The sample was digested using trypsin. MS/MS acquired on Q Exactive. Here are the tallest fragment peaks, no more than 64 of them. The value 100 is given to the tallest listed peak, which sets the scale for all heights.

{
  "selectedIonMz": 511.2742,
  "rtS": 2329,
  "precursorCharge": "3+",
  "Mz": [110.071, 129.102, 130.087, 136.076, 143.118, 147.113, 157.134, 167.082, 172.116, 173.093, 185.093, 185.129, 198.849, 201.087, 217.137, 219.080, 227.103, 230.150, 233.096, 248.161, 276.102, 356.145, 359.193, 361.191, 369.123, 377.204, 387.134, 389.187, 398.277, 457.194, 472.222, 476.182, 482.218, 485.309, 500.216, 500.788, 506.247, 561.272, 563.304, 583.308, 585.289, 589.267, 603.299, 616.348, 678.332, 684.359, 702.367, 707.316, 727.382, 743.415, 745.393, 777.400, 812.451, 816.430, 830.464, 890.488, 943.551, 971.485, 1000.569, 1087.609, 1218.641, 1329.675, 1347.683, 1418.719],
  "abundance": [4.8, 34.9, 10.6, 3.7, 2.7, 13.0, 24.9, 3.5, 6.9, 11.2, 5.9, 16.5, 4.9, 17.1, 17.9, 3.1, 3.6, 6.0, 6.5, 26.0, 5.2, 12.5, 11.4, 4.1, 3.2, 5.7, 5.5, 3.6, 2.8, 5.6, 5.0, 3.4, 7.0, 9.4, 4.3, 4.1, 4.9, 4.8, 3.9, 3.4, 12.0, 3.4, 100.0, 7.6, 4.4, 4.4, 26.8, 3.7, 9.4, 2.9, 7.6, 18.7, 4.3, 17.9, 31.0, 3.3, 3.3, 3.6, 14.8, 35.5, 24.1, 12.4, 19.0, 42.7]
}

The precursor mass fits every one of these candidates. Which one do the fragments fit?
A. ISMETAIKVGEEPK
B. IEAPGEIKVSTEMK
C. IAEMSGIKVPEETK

Option C: IAEMSGIKVPEETK. Matched b and y ions by option: 2 for A, 4 for B and 16 for C.

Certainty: 99%
Matched peaks: 147.113 -> y1, 248.161 -> y2, 377.204 -> y3, 506.247 -> y4, 603.299 -> y5, 702.367 -> y6, 830.464 -> y7, 943.551 -> y8, 1000.569 -> y9, 500.788 -> y9(2+), 1087.609 -> y10, 1218.641 -> y11, 1347.683 -> y12, 1418.719 -> y13, 185.129 -> b2, 589.267 -> b6, 129.102 -> y1-H2O, 130.087 -> y1-NH3, 230.150 -> y2-H2O, 359.193 -> y3-H2O, 585.289 -> y5-H2O, 684.359 -> y6-H2O, 812.451 -> y7-H2O, 1329.675 -> y12-H2O, 157.134 -> a2, 561.272 -> a6, 173.093 -> AE-CO internal, 201.087 -> AE internal, 219.080 -> MS internal, 227.103 -> PE internal, 276.102 -> MSG internal, 356.145 -> PEE internal, 389.187 -> MSGI internal, 398.277 -> GIKV internal, 457.194 -> PEET internal